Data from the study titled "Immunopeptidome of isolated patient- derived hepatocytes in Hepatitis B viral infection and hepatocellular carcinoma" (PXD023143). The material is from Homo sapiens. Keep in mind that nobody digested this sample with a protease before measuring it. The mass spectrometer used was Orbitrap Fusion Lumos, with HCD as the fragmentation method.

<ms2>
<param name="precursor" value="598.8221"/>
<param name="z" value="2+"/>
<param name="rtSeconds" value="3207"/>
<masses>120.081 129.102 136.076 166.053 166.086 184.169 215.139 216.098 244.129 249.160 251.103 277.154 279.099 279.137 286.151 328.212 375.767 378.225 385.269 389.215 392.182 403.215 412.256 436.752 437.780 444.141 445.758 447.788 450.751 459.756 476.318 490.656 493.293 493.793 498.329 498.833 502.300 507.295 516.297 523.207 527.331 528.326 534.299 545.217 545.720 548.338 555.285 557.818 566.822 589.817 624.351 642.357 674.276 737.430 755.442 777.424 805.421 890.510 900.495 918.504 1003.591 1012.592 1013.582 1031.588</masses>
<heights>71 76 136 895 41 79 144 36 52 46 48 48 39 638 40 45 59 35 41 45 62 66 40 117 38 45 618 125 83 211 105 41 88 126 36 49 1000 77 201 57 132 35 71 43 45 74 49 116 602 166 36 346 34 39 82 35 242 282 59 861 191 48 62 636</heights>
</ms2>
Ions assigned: y1 = 166.053; y2 = 279.137; y4 = 555.285; y8²⁺ = 534.299; b2 = 286.151; b4 = 527.331; b5 = 642.357; b6 = 805.421; b6²⁺ = 403.215; b7 = 918.504; b7²⁺ = 459.756; b8 = 1031.588; b8²⁺ = 516.297; y2-CH4SO = 215.139; y8-CH4SO²⁺ = 502.300; b5-H2O = 624.351; b7-H2O = 900.495; b7-H2O²⁺ = 450.751; b8-H2O = 1013.582; b8-H2O²⁺ = 507.295; a6 = 777.424; a7 = 890.510; a8 = 1003.591; precursor-CH4SO²⁺ = 566.822; precursor-H2O²⁺ = 589.817; int. KD = 244.129; int. YL-CO = 249.160; int. DY-CO = 251.103; int. YL = 277.154; int. DY = 279.099; int. DYL = 392.182; Imm-Y = 136.076
Candidates, best first: {"ERIKDYLLM(+15.99)": "almost certain"}
Elemental formula: C53H89N13O16S; Monoisotopic mass: 1195.6271 Da; Error: +2.1 ppm; Share of listed intensity explained: 75%; Bond coverage: 7 of 8; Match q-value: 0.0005; Organism: Homo sapiens; Order not shown by the fragments: I3-K4